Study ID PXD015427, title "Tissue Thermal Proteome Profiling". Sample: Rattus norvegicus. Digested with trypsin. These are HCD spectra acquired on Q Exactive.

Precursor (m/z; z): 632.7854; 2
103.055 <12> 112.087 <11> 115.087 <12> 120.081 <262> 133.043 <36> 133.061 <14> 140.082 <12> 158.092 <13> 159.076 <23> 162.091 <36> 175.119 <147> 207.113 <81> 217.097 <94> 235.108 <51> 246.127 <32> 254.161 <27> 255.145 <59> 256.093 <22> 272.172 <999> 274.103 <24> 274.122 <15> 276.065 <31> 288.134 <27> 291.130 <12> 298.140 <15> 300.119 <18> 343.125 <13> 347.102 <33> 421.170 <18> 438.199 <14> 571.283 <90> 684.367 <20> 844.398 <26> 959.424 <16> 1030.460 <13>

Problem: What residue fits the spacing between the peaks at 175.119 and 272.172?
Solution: Gap 97.053: proline (P), residue mass 97.053.

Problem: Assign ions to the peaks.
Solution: y2 272.172 | F immonium 120.081 | y1 175.119 | b2-H2O 217.097 | y5 571.283 | a2 207.113 | y2-NH3 255.145 | b2 235.108 | C(cam) immonium 133.043 | internal-ADC(+57.02) 347.102 | internal-C(+57.02)L-CO 246.127 | internal-DC(+57.02) 276.065 | b3-H2O 288.134 | y2-H2O 254.161 | y7 844.398 | internal-SAD 274.103 | internal-SA 159.076 | internal-SAD-H2O 256.093 | y6 684.367 | b4 421.170 | internal-PSD 300.119 | y8 959.424 | internal-C(+57.02)L 274.122 | y1-NH3 158.092 | y9 1030.460 | R-NH3 immonium 112.087

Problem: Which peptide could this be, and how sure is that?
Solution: FSADC(+57.02)LPSDPR
Confidence: confident, 99%

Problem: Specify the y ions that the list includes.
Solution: y1, y2, y5, y6, y7, y8 and y9.

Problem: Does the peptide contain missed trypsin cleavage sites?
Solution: None.

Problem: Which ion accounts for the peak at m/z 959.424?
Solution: Assignment for m/z 959.424: y8, i.e. the last 8 residues (DCLPSDPR), charge 1+.